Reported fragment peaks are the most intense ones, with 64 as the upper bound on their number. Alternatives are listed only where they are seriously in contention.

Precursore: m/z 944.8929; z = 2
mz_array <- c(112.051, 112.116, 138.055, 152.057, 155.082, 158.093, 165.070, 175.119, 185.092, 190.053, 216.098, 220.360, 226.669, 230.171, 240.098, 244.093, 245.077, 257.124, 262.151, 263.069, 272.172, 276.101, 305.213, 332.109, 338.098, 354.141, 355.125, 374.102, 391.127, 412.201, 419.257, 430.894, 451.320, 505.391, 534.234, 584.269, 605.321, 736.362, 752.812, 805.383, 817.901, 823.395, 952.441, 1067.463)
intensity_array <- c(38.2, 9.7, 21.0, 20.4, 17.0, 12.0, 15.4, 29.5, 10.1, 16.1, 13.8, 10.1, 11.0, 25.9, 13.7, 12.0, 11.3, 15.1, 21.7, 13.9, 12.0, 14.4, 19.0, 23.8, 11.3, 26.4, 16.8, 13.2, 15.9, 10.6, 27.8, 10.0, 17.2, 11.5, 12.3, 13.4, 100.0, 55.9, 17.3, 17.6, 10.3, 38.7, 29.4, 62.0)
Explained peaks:
| m/z | ion |
|---|---|
| 605.321 | b3 |
| 1067.463 | b7 |
| 736.362 | b4 |
| 823.395 | b5 |
| 952.441 | b6 |
| 419.257 | b1 |
| 332.109 | int SED |
| 305.213 | intact tag |
| 805.383 | b5-H2O |
| 391.127 | int DM[Oxidation]Q |
Proposed sequence: [TMTpro]-NADMSEDM[Oxidation]QQDAVD - fair, 80%

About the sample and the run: Sample from Homo sapiens. Sample conditions: strain: LNCaP; material: nuclear lysate. Peptides were generated by digestion with trypsin. Fragmentation was carried out by HCD, with Orbitrap Exploris 480 as the instrument.